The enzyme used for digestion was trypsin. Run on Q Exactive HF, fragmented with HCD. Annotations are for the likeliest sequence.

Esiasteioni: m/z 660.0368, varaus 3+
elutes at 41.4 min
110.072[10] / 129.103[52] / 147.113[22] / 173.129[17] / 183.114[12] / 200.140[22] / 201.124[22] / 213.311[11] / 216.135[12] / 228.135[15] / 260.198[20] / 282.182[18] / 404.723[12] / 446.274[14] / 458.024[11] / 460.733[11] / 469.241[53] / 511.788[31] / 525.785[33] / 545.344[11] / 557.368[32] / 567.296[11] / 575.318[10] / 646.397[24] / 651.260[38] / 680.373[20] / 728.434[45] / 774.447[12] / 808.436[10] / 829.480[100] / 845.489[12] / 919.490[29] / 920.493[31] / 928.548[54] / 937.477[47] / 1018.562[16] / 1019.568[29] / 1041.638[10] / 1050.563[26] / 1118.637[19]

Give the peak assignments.
147.11,y1
260.20,y2
557.37,y5
728.43,y7
829.48,y8
928.55,y9
1041.64,y10
216.14,b2
567.30,b5
680.37,b6
808.44,b7
404.72,b7++
937.48,b8
469.24,b8++
1050.56,b9
525.79,b9++
575.32,b10++
129.10,y1-H2O
460.73,b8-NH3++
173.13,int. VT-CO
183.11,int. VT-H2O
201.12,int. VT
110.07,imm(H)

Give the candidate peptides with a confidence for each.
#1 SKVDHIQEIVTGNPTVIK (near certain)